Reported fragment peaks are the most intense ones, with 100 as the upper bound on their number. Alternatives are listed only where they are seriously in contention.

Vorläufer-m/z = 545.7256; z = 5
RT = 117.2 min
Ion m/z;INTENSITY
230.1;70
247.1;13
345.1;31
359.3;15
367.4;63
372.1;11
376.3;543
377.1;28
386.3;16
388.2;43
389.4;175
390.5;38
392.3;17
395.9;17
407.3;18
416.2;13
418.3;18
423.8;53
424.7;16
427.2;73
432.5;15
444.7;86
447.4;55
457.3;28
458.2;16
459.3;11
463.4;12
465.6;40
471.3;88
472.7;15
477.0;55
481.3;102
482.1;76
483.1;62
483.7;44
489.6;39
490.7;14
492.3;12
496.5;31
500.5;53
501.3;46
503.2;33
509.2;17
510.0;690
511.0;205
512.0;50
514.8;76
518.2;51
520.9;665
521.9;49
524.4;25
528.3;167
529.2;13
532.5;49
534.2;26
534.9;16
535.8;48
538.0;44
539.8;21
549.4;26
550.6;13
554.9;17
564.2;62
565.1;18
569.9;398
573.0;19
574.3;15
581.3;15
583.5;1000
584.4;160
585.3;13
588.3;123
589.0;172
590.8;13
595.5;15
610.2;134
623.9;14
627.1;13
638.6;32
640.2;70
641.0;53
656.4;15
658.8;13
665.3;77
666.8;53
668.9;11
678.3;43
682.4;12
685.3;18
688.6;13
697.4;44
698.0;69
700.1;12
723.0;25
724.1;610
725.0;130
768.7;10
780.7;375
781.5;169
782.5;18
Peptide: [+229.1629]-AGAVGAHLPASGLDIFGDLK[+229.1629]K[+229.1629], 99%
Precursor error: -1.0 ppm; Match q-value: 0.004; Protein match: Signal peptidase complex catalytic subunit SEC11C (SEC11C, Q9BY50); Taxon: Homo sapiens; Residues the ladder does not order: A1-V4, G5-G12, L13-D14, D18-K20
Peak assignments: y_1 = 376.3, y_4^2 = 481.3, y_5^2 = 510.0, b_4 = 528.3, b_4 iso1 = 529.2, y_6^2 = 583.5, b_12^2 = 610.2, b_14^2 = 724.1, b_15^2 = 780.7

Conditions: Organism(s): Homo sapiens. Sample conditions: fraction: 2. The peptides result from digestion with trypsin. Fragmentation: CID; instrument: Orbitrap Fusion Lumos. Expect fragment mass errors of up to 0.5 m/z.